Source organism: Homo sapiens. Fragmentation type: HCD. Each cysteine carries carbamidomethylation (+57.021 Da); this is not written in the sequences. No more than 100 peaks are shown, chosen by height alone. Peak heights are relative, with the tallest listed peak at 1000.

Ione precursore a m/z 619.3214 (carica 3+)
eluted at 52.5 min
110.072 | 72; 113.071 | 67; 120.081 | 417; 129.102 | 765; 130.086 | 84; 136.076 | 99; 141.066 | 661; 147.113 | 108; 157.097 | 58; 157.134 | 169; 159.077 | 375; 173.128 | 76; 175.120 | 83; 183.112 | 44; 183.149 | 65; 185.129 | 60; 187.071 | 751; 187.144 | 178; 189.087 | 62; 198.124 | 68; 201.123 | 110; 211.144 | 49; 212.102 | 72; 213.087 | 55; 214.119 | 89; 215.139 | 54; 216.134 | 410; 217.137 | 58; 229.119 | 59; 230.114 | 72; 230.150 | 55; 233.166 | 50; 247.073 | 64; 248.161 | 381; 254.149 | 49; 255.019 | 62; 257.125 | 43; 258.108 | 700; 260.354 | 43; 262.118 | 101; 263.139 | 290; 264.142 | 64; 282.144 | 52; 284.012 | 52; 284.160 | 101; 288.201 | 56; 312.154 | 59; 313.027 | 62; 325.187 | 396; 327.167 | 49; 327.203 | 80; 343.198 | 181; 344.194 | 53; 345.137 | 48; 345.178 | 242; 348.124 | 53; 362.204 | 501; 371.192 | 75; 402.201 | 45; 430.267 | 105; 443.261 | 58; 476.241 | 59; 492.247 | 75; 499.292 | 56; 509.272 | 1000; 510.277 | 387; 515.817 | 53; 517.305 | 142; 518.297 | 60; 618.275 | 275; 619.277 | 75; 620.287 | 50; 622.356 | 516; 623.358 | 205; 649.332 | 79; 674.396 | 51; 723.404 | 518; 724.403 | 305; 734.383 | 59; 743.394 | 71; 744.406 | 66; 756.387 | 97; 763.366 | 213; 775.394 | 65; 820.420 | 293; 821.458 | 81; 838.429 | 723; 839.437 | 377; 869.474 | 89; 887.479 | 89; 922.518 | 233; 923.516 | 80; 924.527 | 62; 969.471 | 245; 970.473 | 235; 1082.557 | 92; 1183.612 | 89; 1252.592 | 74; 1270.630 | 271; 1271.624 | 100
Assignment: ETGLGKSTLMDTLFNTK
Match confidence: 0.50
Not ruled out: ETGIGKSTLMDTLFNTK (0.50)
Mass alone cannot separate the I and L versions.
Neutral mass: 1854.942 Da
Marked peaks, taking the likeliest candidate: 120.081 = immonium F; 129.102 = y_1-H2O; 130.086 = y_1-NH3; 147.113 = y_1; 213.087 = b_2-H2O; 230.150 = y_2-H2O; 248.161 = y_2; 344.194 = y_3-H2O; 345.178 = y_3-NH3; 348.124 = int MDT; 362.204 = y_3; 430.267 = int KSTL; 492.247 = y_4-NH3; 509.272 = y_4; 510.277 = y_4 M+1; 622.356 = y_5; 623.358 = y_5 M+1; 723.404 = y_6; 724.403 = y_6 M+1; 756.387 = b_8-H2O; 820.420 = y_7-H2O; 838.429 = y_7; 839.437 = y_7 M+1; 869.474 = b_9-H2O; 887.479 = b_9; 969.471 = y_8; 970.473 = y_8 M+1; 1082.557 = y_9; 1183.612 = y_10; 1270.630 = y_11; 1271.624 = y_11 M+1